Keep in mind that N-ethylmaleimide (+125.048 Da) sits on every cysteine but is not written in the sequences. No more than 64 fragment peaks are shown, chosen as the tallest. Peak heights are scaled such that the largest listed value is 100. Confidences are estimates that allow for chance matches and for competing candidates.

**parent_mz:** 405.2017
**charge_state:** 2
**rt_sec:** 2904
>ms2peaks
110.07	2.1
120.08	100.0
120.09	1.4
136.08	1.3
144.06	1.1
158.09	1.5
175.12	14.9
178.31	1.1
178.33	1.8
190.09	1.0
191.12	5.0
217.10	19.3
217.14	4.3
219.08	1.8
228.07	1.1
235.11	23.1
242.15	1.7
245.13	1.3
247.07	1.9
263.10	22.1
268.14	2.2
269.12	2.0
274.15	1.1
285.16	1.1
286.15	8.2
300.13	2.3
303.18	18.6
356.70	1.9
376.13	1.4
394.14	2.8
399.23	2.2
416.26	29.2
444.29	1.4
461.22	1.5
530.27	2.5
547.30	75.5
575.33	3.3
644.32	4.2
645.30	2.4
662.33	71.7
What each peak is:
| m/z | ion |
|---|---|
| 175.12 | y1 |
| 303.18 | y3 |
| 416.26 | y4 |
| 547.30 | y5 |
| 274.15 | y5++ |
| 662.33 | y6 |
| 263.10 | b2 |
| 394.14 | b3 |
| 158.09 | y1-NH3 |
| 285.16 | y3-H2O |
| 286.15 | y3-NH3 |
| 399.23 | y4-NH3 |
| 530.27 | y5-NH3 |
| 644.32 | y6-H2O |
| 645.30 | y6-NH3 |
| 376.13 | b3-H2O |
| 235.11 | a2 |
| 217.14 | int MI-CO |
| 219.08 | int DM-CO |
| 242.15 | int IGA |
| 245.13 | int MI |
| 247.07 | int DM |
| 120.08 | immonium F |
Peptide: FDMIGAR, favoured, 65% / FDIMGAR, outside chance, 10%
Measured neutral mass: 808.389 Da

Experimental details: Species in the dataset: Yarrowia lipolytica and Rhodotorula toruloides. The proteins were cleaved with trypsin. Fragmentation mode: HCD.